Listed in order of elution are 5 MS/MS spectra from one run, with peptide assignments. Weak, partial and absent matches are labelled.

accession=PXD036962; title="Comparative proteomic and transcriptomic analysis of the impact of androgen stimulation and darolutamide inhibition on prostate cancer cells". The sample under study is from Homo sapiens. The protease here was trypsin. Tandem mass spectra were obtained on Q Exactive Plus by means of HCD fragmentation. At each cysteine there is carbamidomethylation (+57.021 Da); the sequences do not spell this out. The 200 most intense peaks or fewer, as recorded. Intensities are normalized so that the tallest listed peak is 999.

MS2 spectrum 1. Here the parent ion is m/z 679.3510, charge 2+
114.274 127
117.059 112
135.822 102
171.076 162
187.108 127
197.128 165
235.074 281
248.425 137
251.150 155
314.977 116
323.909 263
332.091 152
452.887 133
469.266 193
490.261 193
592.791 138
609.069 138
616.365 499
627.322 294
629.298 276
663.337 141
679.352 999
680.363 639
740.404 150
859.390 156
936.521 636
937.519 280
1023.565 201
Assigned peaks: no ion series assigned
Peptide candidates: no peptide assigned

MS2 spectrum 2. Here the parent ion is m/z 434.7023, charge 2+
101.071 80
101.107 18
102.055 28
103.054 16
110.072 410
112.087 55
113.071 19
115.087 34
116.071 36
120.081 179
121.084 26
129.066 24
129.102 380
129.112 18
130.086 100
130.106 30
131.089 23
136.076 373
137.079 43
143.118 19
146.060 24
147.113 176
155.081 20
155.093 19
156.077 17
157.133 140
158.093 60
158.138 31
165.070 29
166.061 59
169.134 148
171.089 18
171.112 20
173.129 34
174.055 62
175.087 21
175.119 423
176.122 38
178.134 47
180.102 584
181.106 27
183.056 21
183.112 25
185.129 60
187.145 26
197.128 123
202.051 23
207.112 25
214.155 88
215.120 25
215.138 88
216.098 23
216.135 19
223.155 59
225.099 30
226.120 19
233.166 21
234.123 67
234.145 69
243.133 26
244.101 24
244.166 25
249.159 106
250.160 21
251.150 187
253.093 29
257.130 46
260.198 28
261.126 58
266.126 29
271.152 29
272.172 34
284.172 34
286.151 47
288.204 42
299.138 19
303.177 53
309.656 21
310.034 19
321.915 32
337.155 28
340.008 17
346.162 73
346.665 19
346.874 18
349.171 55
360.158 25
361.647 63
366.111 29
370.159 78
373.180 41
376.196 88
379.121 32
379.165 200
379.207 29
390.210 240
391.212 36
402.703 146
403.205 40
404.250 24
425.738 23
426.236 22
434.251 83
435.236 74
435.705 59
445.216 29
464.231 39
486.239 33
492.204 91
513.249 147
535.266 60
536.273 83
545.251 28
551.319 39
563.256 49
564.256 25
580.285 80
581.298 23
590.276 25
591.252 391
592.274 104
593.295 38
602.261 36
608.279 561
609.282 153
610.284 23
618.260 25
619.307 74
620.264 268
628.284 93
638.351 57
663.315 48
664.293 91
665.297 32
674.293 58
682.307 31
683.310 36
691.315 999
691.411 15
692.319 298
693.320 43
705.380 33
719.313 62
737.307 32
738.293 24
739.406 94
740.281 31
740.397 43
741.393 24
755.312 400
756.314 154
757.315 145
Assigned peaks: 175.119 = y(1), 379.207 = y(3), 608.279 = y(5), 755.312 = y(6), 261.126 = b(2), 158.093 = y(1)-NH3, 591.252 = y(5)-NH3, 691.315 = y(6)-CH4SO, 737.307 = y(6)-H2O, 738.293 = y(6)-NH3, 197.128 = b(2)-CH4SO, 402.703 = precursor-CH4SO 2+, 112.087 = imm(R-NH3), 120.081 = imm(F), 129.112 = imm(R), 121.084 = imm(F) isotope, 176.122 = y(1) isotope, 403.205 = precursor-CH4SO 2+ isotope, 609.282 = y(5) isotope, 610.284 = y(5) 2nd isotope, 692.319 = y(6)-CH4SO isotope, 693.320 = y(6)-CH4SO 2nd isotope, 756.314 = y(6) isotope, 757.315 = y(6) 2nd isotope
Peptide candidates:
  IM(+15.99)DNGFR | 0.45

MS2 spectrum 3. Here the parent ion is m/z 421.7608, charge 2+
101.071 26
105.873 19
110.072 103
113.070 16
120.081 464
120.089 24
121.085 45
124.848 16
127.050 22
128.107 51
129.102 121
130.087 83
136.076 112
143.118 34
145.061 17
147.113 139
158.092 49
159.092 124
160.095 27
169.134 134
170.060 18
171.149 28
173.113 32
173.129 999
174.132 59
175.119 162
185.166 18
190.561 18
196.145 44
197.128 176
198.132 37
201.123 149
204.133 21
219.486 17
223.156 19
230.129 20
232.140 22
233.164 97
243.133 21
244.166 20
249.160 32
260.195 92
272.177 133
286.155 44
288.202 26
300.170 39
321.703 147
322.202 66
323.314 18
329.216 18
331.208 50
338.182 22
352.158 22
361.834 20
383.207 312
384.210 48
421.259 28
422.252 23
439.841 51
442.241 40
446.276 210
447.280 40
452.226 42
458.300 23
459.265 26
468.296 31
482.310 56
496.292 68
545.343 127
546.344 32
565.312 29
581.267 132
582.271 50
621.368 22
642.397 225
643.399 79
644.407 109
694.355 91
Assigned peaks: 147.113 = y(1), 260.195 = y(2), 446.276 = y(3), 545.343 = y(4), 642.397 = y(5), 321.703 = y(5) 2+, 201.123 = b(2), 129.102 = y(1)-H2O, 130.087 = y(1)-NH3, 565.312 = b(5)-H2O, 173.129 = a(2), 169.134 = PV-CO internal, 197.128 = PV internal, 272.177 = WI-CO internal, 286.155 = VW internal, 300.170 = WI internal, 383.207 = PVW internal, 496.292 = IPVW internal, 159.092 = imm(W), 160.095 = imm(W) isotope, 174.132 = a(2) isotope, 198.132 = PV internal isotope, 322.202 = y(5) 2+ isotope, 384.210 = PVW internal isotope, 447.280 = y(3) isotope, 546.344 = y(4) isotope, 643.399 = y(5) isotope
Peptide candidates:
  SIPVWIK | 0.80

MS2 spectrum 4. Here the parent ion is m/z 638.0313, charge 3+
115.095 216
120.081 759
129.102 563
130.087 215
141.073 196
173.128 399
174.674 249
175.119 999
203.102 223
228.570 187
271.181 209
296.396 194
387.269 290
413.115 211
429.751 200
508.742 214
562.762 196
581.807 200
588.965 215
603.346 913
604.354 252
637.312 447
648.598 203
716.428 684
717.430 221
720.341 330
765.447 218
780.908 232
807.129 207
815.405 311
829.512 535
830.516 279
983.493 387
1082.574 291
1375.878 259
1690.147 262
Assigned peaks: no ion series assigned
Peptide candidates: unidentified

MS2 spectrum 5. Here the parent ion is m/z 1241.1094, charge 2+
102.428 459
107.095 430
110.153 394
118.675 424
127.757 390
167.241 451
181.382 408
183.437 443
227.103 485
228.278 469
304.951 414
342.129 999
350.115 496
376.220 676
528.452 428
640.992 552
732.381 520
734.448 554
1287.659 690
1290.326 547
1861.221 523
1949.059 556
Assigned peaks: no ion series assigned
Peptide candidates: unidentified